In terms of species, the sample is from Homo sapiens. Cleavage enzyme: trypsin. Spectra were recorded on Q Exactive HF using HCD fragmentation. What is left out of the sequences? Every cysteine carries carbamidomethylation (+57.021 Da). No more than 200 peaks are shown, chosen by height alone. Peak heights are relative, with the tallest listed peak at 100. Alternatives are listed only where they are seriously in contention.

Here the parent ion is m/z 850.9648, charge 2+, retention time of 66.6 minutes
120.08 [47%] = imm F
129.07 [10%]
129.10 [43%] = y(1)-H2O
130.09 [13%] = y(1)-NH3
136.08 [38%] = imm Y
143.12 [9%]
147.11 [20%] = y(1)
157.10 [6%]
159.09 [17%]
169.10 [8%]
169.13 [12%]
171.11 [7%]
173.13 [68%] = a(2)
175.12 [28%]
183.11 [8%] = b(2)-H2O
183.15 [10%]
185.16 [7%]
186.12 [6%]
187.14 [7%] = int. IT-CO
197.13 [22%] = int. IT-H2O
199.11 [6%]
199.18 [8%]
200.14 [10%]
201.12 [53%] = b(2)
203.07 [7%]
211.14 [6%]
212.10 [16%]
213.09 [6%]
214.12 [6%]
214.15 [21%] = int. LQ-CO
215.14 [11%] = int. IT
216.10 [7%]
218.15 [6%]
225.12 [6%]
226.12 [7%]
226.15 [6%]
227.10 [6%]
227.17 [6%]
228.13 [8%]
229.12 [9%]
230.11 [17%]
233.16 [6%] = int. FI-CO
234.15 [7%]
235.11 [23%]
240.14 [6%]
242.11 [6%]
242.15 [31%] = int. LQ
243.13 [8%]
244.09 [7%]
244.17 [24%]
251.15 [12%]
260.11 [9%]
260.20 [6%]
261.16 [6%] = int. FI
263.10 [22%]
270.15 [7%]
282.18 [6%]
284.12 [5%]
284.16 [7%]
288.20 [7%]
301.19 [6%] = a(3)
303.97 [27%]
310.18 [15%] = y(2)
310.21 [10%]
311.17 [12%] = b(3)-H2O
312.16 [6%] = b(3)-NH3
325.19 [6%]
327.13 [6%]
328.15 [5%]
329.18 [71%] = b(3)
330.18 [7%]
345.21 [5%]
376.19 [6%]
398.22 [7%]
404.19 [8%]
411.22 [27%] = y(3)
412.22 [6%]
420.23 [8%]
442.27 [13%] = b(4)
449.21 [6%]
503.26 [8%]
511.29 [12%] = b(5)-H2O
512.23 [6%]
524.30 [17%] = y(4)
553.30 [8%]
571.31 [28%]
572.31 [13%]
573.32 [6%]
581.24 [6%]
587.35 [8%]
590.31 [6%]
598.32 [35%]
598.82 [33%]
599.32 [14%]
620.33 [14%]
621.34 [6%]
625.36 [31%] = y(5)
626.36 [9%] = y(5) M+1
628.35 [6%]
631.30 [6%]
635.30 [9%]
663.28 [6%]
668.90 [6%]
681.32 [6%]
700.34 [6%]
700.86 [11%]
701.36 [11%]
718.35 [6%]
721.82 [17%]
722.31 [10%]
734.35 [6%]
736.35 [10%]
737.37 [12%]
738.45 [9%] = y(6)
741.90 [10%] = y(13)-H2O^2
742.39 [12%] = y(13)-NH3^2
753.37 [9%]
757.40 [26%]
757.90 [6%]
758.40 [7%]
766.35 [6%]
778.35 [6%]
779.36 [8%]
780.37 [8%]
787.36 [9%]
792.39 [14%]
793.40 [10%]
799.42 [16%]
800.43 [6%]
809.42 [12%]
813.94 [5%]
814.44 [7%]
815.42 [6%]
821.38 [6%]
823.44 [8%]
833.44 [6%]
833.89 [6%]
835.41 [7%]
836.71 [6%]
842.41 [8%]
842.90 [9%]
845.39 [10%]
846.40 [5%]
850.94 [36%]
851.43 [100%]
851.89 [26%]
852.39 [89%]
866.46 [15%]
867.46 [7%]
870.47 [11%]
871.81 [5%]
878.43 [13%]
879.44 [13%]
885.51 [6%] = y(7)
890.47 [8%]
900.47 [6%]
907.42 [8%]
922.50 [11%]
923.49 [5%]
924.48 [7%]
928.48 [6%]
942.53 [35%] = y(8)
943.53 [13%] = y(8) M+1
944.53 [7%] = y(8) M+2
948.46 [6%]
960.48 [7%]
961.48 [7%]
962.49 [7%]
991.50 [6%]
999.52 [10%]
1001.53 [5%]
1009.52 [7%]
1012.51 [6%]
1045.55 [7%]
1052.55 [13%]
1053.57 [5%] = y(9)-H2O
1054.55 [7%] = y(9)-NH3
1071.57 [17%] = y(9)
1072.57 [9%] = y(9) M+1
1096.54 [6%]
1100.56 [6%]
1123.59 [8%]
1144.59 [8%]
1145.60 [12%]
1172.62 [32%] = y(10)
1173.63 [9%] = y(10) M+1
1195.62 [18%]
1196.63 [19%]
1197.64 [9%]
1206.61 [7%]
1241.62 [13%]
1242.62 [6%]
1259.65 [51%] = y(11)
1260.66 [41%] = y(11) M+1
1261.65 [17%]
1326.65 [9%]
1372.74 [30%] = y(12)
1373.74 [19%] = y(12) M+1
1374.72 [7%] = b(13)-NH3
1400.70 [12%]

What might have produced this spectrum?
SLQLSTEGFITLTYK (prob. 0.99)